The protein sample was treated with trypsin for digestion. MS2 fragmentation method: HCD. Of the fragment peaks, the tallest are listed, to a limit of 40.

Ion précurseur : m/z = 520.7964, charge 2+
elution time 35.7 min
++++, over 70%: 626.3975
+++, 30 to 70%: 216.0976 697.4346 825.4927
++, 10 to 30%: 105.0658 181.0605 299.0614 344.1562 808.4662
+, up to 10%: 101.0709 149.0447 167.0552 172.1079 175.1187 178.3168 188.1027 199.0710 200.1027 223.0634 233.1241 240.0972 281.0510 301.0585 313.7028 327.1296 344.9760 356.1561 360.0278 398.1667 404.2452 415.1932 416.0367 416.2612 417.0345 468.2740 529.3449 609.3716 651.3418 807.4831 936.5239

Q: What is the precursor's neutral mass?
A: Neutral mass = 2 × (m/z − 1.00728) = 1039.578 Da.

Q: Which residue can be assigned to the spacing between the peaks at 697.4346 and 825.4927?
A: A difference of 128.0581 is observed; it matches glutamine (Q), residue mass 128.0586.

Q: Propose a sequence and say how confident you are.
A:
#1 SQQAPLGALR (high)

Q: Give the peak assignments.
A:
m/z 175.1187: y1 +R
m/z 416.2612: y4 +GAL
m/z 529.3449: y5 +L
m/z 626.3975: y6 +P
m/z 313.7028: y6++
m/z 697.4346: y7 +A
m/z 825.4927: y8 +Q
m/z 216.0976: b2 +SQ
m/z 344.1562: b3 +Q
m/z 415.1932: b4 +A
m/z 609.3716: y6-NH3
m/z 808.4662: y8-NH3
m/z 936.5239: y9-NH3
m/z 199.0710: b2-NH3
m/z 327.1296: b3-NH3
m/z 398.1667: b4-NH3
m/z 188.1027: a2
m/z 172.1079: internal QA-CO
m/z 200.1027: internal QA
m/z 101.0709: imm. Q

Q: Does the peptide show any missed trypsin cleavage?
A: Count: 0.

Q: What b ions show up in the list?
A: b2, b3 and b4.

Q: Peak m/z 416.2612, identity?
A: m/z 416.2612, ion y4, the last 4 residues (GALR), charge 1+.